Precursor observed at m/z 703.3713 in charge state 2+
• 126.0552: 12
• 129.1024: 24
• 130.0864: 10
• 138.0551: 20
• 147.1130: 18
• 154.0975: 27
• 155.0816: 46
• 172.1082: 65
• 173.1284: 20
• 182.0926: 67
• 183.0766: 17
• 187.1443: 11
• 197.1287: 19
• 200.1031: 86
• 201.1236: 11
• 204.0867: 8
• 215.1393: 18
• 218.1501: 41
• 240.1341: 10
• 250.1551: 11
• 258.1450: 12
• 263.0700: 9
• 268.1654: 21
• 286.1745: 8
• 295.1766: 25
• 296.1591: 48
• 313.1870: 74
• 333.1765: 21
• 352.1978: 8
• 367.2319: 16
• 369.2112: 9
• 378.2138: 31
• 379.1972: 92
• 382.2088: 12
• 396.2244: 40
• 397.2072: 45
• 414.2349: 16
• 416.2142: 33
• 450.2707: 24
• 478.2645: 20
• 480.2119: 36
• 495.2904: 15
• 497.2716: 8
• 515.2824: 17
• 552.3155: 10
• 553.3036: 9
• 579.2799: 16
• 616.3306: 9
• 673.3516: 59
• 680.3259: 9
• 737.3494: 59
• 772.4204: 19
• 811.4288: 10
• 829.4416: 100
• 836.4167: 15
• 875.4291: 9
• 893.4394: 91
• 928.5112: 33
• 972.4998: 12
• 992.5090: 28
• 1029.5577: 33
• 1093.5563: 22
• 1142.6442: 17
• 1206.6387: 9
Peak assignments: 129.1024 is y1-H2O | 130.0864 is y1-NH3 | 147.1130 is y1 | 172.1082 is a2 | 182.0926 is b2-H2O | 183.0766 is b2-NH3 | 187.1443 is int. LT-CO | 197.1287 is int. LT-H2O | 200.1031 is b2 | 201.1236 is y2-NH3 | 215.1393 is int. LT | 218.1501 is y2 | 240.1341 is int. TVG-H2O | 258.1450 is int. TVG | 263.0700 is int. M(+15.99)D | 268.1654 is int. ALT-H2O | 286.1745 is int. ALT | 295.1766 is b3-H2O | 296.1591 is b3-NH3 | 313.1870 is b3 | 333.1765 is y3 | 396.2244 is b4-H2O | 397.2072 is b4-NH3 | 414.2349 is b4 | 416.2142 is y4-CH4SO | 480.2119 is y4 | 495.2904 is b5-H2O | 515.2824 is y5-CH4SO | 552.3155 is b6-H2O | 553.3036 is b6-NH3 | 579.2799 is y5 | 616.3306 is y6-CH4SO | 673.3516 is y7-CH4SO | 680.3259 is y6 | 737.3494 is y7 | 772.4204 is y8-CH4SO | 829.4416 is y9-CH4SO | 836.4167 is y8 | 875.4291 is y9-H2O | 893.4394 is y9 | 928.5112 is y10-CH4SO | 992.5090 is y10 | 1029.5577 is y11-CH4SO | 1093.5563 is y11 | 1142.6442 is y12-CH4SO | 1206.6387 is y12
Sequence: QALTVGVGTVM(+15.99)DAK [99%]
PTMs: oxidation on M11 | Calculated monoisotopic mass: 1404.7283 Da | Error: -0.2 ppm | Bonds covered: 12 of 13 | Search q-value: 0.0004 | Neutral mass: 1404.728 Da

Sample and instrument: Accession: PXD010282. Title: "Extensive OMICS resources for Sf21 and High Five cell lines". Species listed for the study: Spodoptera frugiperda and Trichoplusia ni. Conditions of this sample: strain: Sf21; material: cells; extract: tryptic peptides, high pH reversed-phase prefractionated; method: MaxQuant Andromeda peak list, HCD FTMS. Proteins were subjected to digestion with trypsin. The peak lists were processed by MaxQuant, which moves fragments of known charge to their 1+ m/z.